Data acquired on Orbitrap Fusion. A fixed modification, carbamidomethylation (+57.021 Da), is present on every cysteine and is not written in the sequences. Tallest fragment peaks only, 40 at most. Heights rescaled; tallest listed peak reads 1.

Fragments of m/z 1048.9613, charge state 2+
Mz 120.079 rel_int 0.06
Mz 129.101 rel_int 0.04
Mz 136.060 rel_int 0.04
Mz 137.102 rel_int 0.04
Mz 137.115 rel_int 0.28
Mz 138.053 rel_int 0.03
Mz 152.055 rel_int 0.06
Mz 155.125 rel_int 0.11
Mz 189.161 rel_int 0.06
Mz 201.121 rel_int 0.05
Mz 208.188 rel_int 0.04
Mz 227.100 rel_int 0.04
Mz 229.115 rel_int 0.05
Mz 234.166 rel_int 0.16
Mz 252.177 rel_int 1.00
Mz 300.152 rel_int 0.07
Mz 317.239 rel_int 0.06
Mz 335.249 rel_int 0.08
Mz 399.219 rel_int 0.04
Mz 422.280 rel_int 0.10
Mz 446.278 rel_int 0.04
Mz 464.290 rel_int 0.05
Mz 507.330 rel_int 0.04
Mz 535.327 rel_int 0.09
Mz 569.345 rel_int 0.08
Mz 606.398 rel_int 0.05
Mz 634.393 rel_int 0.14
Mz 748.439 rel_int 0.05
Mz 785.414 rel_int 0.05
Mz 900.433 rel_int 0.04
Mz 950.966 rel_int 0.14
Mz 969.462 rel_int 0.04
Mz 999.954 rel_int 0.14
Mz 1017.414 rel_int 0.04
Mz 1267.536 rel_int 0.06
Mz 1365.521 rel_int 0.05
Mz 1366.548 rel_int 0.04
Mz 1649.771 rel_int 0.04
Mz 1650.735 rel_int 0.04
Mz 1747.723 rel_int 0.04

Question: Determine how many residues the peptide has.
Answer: A total of 18 residues.

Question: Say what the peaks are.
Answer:
m/z 120.079: imm. F
m/z 137.115: y1-H2O
m/z 155.125: y1
m/z 201.121: internal VE-CO
m/z 208.188: a2
m/z 229.115: internal VE
m/z 234.166: y2-H2O
m/z 252.177: y2
m/z 300.152: internal VEA
m/z 317.239: b3-H2O
m/z 335.249: b3
m/z 399.219: internal VVEA
m/z 422.280: y4
m/z 446.278: b4-H2O
m/z 464.290: b4
m/z 507.330: a5
m/z 535.327: b5
m/z 569.345: y5
m/z 606.398: a6
m/z 634.393: b6
m/z 748.439: b7
m/z 785.414: y7
m/z 969.462: y9-H3PO4
m/z 999.954: precursor-H3PO4++
m/z 1365.521: y12-H3PO4

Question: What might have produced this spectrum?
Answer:
#1 K(+8.01)VVEAVNS(+79.97)DS(+79.97)DSEFGIPK(+8.01): 98%